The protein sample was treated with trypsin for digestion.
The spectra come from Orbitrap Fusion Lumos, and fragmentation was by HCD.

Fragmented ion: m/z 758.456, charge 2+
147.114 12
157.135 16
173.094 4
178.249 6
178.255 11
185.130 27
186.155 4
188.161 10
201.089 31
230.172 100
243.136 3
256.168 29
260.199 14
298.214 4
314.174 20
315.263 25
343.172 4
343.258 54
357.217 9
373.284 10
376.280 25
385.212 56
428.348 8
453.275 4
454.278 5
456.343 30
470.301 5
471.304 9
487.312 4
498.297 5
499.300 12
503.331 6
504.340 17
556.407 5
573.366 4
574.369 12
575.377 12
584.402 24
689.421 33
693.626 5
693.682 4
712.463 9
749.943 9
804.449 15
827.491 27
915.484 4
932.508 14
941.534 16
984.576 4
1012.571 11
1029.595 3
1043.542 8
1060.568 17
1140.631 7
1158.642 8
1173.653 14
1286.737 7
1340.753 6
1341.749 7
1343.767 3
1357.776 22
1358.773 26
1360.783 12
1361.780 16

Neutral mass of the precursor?
Multiplying (m/z − 1.00728) by 2 gives a neutral mass of 1514.897 Da.

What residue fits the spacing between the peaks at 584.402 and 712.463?
With a residue mass of 128.059, glutamine (Q) matches the gap of 128.061.

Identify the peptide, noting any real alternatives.
[TMT6plex]-LIQQDNAQK[TMT6plex] (0.99)

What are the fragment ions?
230.172 is whole tag, 315.263 is a(1), 343.258 is b(1), 376.280 is y(1), 428.348 is a(2), 456.343 is b(2), 487.312 is y(2)-NH3, 504.340 is y(2), 556.407 is a(3), 575.377 is y(3), 584.402 is b(3), 689.421 is y(4), 712.463 is b(4), 749.943 is precursor-NH3 2+, 804.449 is y(5), 827.491 is b(5), 915.484 is y(6)-NH3, 932.508 is y(6), 941.534 is b(6), 984.576 is a(7), 1012.571 is b(7), 1043.542 is y(7)-NH3, 1060.568 is y(7), 1140.631 is b(8), 1173.653 is y(8)

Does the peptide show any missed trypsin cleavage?
No missed cleavages.

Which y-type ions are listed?
y1, y2, y3, y4, y5, y6, y7 and y8.